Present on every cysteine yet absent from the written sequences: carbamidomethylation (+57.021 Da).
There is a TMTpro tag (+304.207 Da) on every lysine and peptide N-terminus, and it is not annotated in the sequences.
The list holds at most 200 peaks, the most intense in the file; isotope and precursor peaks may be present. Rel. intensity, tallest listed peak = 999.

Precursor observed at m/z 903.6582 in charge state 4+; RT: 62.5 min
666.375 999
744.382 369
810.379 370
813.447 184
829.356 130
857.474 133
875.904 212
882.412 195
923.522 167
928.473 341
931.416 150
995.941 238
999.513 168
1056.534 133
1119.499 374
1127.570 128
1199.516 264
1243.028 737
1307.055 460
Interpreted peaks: 666.38 b3, 744.38 y6, 810.38 y12++, 813.45 b4, 857.47 y7, 875.90 y13++, 928.47 b5, 931.42 y14-H2O++, 995.94 y15-NH3++, 999.51 b6, 1056.53 b7, 1119.50 y17++, 1127.57 b8, 1199.52 y18++, 1243.03 y19++, 1307.06 y21++
Candidate: TPYFDAGASCTEQEMPRY(+79.97)HELPTLEER
Estimated confidence: 90%
Mods: phosphorylation on Y18 | Share of listed intensity explained: 91% | Protein's organism: Homo sapiens | Observed mass: 3610.604 Da

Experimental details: Species of origin: Homo sapiens. Recorded for this sample: strain: Cuto28 (ROS1 fusion lung adenocarcinoma cell line); material: cells. Protein cleavage by trypsin. What were the spectra measured on? Q Exactive.